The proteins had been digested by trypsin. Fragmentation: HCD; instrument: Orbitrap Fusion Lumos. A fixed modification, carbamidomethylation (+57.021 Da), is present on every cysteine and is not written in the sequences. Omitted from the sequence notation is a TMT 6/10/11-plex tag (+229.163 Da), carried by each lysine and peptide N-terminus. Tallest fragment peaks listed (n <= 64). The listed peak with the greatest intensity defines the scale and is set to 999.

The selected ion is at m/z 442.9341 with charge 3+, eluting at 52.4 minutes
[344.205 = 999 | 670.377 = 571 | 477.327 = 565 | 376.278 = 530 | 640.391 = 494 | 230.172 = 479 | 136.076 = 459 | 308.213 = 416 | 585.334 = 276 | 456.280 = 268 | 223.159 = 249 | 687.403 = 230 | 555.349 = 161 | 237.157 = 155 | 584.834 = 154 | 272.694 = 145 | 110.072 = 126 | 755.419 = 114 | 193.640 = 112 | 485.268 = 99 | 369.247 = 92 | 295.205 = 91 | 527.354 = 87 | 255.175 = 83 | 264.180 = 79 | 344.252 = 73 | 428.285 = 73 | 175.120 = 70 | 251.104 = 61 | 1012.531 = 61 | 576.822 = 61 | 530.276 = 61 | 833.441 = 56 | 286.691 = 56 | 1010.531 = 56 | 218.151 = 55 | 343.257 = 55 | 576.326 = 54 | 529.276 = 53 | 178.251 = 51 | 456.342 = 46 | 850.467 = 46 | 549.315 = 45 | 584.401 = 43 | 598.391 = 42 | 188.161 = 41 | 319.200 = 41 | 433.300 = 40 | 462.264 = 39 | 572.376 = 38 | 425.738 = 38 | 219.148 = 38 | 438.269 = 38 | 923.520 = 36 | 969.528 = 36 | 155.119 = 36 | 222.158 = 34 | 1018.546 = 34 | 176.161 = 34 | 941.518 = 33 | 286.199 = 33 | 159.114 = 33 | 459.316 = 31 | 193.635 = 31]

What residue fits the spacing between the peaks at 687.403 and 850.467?
With a residue mass of 163.063, tyrosine (Y) matches the gap of 163.064.

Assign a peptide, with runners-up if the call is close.
RSVDYTK
Confidence: 0.99
Other possibilities: none close

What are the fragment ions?
344.21 b4++, 670.38 b4-NH3, 477.33 y2, 376.28 y1, 640.39 y3, 230.17 tag ion, 136.08 Imm-Y, 456.28 b2-NH3, 687.40 b4, 555.35 b3-NH3, 237.16 b2++, 755.42 y4, 193.64 b1++, 833.44 b5-NH3, 286.69 b3++, 850.47 b5, 572.38 b3, 425.74 b5++, 941.52 y6, 459.32 y2-H2O